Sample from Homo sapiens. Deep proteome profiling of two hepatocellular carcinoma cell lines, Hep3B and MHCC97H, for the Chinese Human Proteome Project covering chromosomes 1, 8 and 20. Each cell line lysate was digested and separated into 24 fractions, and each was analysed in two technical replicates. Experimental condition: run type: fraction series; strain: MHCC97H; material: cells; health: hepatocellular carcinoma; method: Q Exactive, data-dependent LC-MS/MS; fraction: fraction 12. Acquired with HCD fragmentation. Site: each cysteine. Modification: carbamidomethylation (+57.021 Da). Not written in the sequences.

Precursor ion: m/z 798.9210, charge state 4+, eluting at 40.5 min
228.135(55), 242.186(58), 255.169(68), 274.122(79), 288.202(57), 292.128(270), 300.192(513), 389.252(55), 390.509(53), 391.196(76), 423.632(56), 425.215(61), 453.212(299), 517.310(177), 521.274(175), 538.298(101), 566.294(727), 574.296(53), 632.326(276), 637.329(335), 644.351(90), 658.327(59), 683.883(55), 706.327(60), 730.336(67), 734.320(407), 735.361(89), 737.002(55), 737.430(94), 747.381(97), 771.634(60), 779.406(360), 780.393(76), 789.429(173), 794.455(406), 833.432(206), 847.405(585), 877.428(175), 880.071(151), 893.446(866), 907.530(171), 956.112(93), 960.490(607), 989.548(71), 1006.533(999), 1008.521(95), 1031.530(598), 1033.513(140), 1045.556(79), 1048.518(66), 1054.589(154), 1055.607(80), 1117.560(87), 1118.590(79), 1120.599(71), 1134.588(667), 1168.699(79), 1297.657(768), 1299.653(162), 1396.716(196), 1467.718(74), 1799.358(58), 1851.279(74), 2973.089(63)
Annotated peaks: [(288.202, "y2 +LR"), (389.252, "y3 +T"), (517.310, "y4 +Q"), (632.326, "y5 +D"), (779.406, "y6 +F"), (893.446, "y7 +N"), (1006.533, "y8 +L"), (1134.588, "y9 +Q"), (1297.657, "y10 +Y"), (1396.716, "y11 +V"), (1117.560, "y9-NH3"), (833.432, "b14-H2O²⁺"), (300.192, "SLV internal"), (391.196, "VYQ internal")]
Candidate peptides:
  [+42.0106]-PQPEADNLTLRYRSLVYQLNFDQTLR | 0.90
PTMs: acetylation on the N-terminus
Chemical formula: C142H222N40O44
Theoretical neutral mass: 3191.6364 Da
Intensity explained: 40%
From protein: Alpha-1,6-mannosyl-glycoprotein 2-beta-N-acetylglucosaminyltransferase (MGAT2, Q10469)
Measured neutral mass: 3191.655 Da